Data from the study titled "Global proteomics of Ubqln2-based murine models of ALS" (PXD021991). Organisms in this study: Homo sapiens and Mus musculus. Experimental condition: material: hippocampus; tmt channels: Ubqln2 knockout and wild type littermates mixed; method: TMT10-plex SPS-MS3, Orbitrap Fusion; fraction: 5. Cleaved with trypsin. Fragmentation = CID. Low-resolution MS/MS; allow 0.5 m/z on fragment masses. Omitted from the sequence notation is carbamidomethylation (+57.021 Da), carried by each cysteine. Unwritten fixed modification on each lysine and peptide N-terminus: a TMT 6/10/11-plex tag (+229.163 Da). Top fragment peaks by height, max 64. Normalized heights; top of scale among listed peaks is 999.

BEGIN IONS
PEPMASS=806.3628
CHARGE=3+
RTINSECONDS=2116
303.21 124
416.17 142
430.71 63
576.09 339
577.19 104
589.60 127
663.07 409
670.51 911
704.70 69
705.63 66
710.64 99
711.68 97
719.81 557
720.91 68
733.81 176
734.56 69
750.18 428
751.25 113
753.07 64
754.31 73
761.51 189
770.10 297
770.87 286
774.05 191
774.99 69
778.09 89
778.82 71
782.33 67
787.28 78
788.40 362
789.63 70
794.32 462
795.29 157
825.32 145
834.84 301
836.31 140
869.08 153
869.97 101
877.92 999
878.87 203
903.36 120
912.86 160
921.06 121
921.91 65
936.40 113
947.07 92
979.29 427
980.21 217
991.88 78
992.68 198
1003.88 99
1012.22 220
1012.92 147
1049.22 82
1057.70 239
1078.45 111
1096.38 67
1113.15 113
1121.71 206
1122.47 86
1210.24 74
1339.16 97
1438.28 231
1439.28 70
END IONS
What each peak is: 303.21 = y(2) +QR, 416.17 = y(3) +I, 576.09 = y(4) +C, 663.07 = y(5) +S, 750.18 = y(6) +S, 979.29 = y(8) +TQ, 1078.45 = y(9) +V, 936.40 = b(6), 1096.38 = b(7) +C, 1210.24 = b(8) +N, 670.51 = b(9)^2 +E, 1438.28 = b(10) +V, 719.81 = b(10)^2, 770.10 = b(11)^2 +T, 834.84 = b(12)^2 +Q, 877.92 = b(13)^2 +S, 921.06 = b(14)^2 +S, 1057.70 = b(16)^2 +CI, 1121.71 = b(17)^2 +Q, 710.64 = b(10)-H2O^2, 825.32 = b(12)-H2O^2, 577.19 = y(4)+i, 751.25 = y(6)+i, 980.21 = y(8)+i, 1439.28 = b(10)+i
Best candidate: CESQTTCNEVTQSSCIQR 99%
Theoretical neutral mass: 2416.0620 Da
Mass error: +1.9 ppm
Share of listed intensity explained: 57%
Taxon: Mus musculus
Order not fixed by the main ion series: C1-T6